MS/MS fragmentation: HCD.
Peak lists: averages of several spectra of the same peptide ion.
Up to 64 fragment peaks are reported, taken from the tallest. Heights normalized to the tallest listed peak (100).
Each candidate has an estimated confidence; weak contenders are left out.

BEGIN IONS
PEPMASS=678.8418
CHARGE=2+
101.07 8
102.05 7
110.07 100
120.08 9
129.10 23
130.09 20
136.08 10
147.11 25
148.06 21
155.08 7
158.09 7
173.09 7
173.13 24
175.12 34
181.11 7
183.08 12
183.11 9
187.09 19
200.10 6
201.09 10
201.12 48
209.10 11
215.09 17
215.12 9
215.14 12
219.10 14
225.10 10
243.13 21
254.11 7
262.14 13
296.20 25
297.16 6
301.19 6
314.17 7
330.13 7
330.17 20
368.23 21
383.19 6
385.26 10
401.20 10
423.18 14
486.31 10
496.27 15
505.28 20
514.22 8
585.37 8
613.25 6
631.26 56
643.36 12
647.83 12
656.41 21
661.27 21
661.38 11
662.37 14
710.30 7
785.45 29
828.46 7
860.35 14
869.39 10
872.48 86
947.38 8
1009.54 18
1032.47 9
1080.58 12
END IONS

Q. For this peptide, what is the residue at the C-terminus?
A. R, arginine.

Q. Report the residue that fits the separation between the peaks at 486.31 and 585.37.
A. Taking the difference yields 99.06, in agreement with valine (V), residue mass 99.07.

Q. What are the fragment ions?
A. {"E immonium": 102.05, "H immonium": 110.07, "y1-NH3": 158.09, "y1": 175.12, "y3-NH3": 368.23, "y3": 385.26, "internal EAVT": 401.20, "y4": 486.31, "y5": 585.37, "y6": 656.41, "y7": 785.45}

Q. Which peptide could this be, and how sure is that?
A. M[Oxidation]LAHCEAVTPIR, near certain

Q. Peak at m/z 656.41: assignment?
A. Peak at m/z 656.41, assigned y6: the last 6 residues (AVTPIR), charge 1+.

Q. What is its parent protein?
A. Enoyl-[acyl-carrier-protein] reductase [NADH] FabI (fabI, P0AEK4), residues 206 to 217.

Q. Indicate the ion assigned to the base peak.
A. mz=110.07; ion=H immonium; description=the immonium ion of histidine